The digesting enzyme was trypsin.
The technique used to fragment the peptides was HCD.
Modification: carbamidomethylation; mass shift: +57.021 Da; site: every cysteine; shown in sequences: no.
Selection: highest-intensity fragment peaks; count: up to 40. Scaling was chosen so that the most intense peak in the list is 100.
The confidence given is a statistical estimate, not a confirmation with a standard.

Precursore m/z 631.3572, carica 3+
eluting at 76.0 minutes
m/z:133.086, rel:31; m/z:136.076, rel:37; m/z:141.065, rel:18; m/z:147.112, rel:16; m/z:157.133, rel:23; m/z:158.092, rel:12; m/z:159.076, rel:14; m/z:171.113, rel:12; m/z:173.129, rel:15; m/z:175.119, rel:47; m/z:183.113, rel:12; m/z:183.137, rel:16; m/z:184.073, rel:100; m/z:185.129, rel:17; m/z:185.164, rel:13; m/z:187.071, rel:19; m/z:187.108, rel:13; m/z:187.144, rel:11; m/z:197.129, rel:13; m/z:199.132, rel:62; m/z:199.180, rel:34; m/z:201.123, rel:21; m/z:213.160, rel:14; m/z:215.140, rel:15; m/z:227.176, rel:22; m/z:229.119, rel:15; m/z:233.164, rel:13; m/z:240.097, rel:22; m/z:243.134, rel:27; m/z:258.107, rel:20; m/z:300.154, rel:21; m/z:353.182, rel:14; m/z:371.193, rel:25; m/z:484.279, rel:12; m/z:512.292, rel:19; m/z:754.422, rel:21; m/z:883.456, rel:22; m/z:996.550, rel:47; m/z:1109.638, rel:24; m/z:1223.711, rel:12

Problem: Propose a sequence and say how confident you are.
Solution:
1. ADILEQLILELEHSIR (firm, 99%)

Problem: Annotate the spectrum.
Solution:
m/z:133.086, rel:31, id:?; m/z:136.076, rel:37, id:?; m/z:141.065, rel:18, id:?; m/z:147.112, rel:16, id:?; m/z:157.133, rel:23, id:?; m/z:158.092, rel:12, id:y(1)-NH3; m/z:159.076, rel:14, id:a(2); m/z:171.113, rel:12, id:?; m/z:173.129, rel:15, id:?; m/z:175.119, rel:47, id:y(1); m/z:183.113, rel:12, id:?; m/z:183.137, rel:16, id:?; m/z:184.073, rel:100, id:?; m/z:185.129, rel:17, id:?; m/z:185.164, rel:13, id:?; m/z:187.071, rel:19, id:b(2); m/z:187.108, rel:13, id:?; m/z:187.144, rel:11, id:?; m/z:197.129, rel:13, id:?; m/z:199.132, rel:62, id:?; m/z:199.180, rel:34, id:?; m/z:201.123, rel:21, id:?; m/z:213.160, rel:14, id:?; m/z:215.140, rel:15, id:?; m/z:227.176, rel:22, id:?; m/z:229.119, rel:15, id:?; m/z:233.164, rel:13, id:?; m/z:240.097, rel:22, id:?; m/z:243.134, rel:27, id:?; m/z:258.107, rel:20, id:?; m/z:300.154, rel:21, id:b(3); m/z:353.182, rel:14, id:internal LEQ-H2O; m/z:371.193, rel:25, id:internal LEQ; m/z:484.279, rel:12, id:internal ILEQ; m/z:512.292, rel:19, id:y(4); m/z:754.422, rel:21, id:y(6); m/z:883.456, rel:22, id:y(7); m/z:996.550, rel:47, id:y(8); m/z:1109.638, rel:24, id:y(9); m/z:1223.711, rel:12, id:?

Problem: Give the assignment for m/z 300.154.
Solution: The ion b(3) gives the peak at m/z 300.154; it corresponds to the first 3 residues (ADI), charge 1+.

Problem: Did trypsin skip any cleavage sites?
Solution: No site was missed.

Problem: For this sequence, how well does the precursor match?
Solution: Compared with the calculated m/z (631.3544), the error amounts to +4.4 ppm.

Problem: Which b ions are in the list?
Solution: b2 and b3.